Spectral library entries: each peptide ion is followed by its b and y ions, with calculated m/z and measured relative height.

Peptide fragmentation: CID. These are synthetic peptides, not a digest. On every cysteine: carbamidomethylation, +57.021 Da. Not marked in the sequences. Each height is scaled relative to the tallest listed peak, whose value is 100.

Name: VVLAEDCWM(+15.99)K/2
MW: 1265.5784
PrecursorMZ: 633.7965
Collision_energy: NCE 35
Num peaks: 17
199.14 13 b2
294.15 4 y2
312.23 16 b3
383.27 10 b4
442.67 2 y6++
480.23 6 y3
512.31 11 b5
534.73 100 y8++
584.26 7 y9++
640.26 5 y4
755.29 33 y5
787.37 4 b7
884.33 48 y6
955.36 54 y7
973.44 3 b8
1068.45 64 y8
1120.48 12 b9

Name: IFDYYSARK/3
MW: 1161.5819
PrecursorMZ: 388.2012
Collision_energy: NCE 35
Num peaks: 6
261.16 6 b2
376.19 1 b3
394.21 5 y6++
451.72 70 y7++
461.28 2 y4
525.26 100 y8++

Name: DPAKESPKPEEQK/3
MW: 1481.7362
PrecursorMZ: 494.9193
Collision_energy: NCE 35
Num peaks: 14
284.12 22 b3
363.18 67 b7++
379.71 11 y6++
412.22 22 b4
428.23 100 y7++
471.75 67 y8++
475.75 22 b9++
536.27 33 y9++
541.26 11 b5
600.32 56 y10++
628.29 67 b6
635.84 89 y11++
668.82 33 b12++
758.40 78 y6

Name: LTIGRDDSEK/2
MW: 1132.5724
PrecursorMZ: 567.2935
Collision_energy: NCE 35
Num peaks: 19
215.14 7 b2
276.16 3 y2
328.22 1 b3
363.19 63 y3
403.69 2 y7++
460.23 45 y8++
478.21 35 y4
494.24 2 b9++
510.75 40 y9++
541.35 5 b5
593.24 4 y5
656.37 45 b6
749.34 2 y6
771.40 100 b7
806.36 26 y7
858.43 12 b8
919.45 28 y8
987.47 71 b9
1020.50 5 y9

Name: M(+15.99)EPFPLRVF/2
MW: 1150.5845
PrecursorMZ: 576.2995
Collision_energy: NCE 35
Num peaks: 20
166.09 5 y1
265.15 7 y2
267.67 5 y4++
277.09 25 b2
316.20 2 y5++
374.14 3 b3
421.26 8 y3
438.26 32 y7++
444.23 12 b7++
493.76 66 b8++
502.78 6 y8++
521.21 17 b4
534.34 4 y4
631.39 40 y5
731.34 4 b6
778.46 4 y6
875.51 100 y7
887.44 9 b7
986.51 33 b8
1004.56 2 y8

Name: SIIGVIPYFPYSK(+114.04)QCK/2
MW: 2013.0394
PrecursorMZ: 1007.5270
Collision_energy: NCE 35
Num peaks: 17
371.23 2 b4
470.30 10 b5
583.38 7 b6
677.34 1 y4
716.34 12 y10++
764.37 3 y5
772.88 9 y11++
843.50 2 b8
850.93 4 y13++
907.47 6 y14++
934.47 2 b15++
990.57 5 b9
1024.49 16 y7
1171.56 6 y8
1334.62 2 y9
1431.67 100 y10
1544.76 12 y11

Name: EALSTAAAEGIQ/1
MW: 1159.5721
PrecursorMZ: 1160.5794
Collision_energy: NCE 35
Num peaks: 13
446.22 2 y4
517.26 7 y5
573.29 3 b6
588.30 7 y6
644.33 7 b7
659.34 4 y7
715.36 10 b8
760.38 4 y8
844.40 24 b9
847.42 7 y9
901.43 48 b10
960.50 8 y10
1014.51 100 b11

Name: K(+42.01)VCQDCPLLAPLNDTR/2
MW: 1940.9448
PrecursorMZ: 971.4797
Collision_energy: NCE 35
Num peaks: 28
276.17 1 y2
391.19 2 y3
430.21 2 b3
505.24 2 y4
618.32 1 y5
673.30 5 b5
715.37 100 y6
756.88 1 y13++
786.41 54 y7
833.33 5 b6
833.90 1 b14++
836.89 7 y14++
886.43 2 y15++
899.49 8 y8
930.38 2 b7
1012.58 1 y9
1043.46 6 b8
1109.63 16 y10
1156.55 38 b9
1227.59 61 b10
1269.66 9 y11
1324.64 1 b11
1384.69 3 y12
1437.72 2 b12
1512.75 2 y13
1551.77 1 b13
1666.79 2 b14
1672.78 3 y14